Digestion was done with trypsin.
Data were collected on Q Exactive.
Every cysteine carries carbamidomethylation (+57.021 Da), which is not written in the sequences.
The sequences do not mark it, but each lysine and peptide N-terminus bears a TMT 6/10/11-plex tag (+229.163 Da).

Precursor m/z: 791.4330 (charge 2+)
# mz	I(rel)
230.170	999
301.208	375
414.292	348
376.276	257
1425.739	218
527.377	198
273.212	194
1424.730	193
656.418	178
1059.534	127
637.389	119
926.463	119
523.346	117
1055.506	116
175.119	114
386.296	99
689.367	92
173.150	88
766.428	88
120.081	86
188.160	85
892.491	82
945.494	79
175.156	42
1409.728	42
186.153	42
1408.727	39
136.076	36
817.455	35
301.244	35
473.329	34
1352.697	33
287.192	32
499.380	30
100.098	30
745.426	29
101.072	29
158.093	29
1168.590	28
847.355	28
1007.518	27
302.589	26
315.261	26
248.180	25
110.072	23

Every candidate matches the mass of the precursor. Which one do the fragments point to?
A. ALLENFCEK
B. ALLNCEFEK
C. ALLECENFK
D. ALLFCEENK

The answer is ALLECENFK, option C. Matches among the b and y ions: 8 for A, 6 for B, 13 for C and 6 for D.

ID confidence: 99%
Fragment annotation: y1 at 376.276, y2 at 523.346, y3 at 637.389, y4 at 766.428, y5 at 926.463, y6 at 1055.506, y7 at 1168.590, b1 at 301.208, b2 at 414.292, b3 at 527.377, b4 at 656.418, b6 at 945.494, b7 at 1059.534, a1 at 273.212, a2 at 386.296, a3 at 499.380, imm(F) at 120.081, tag ion at 230.170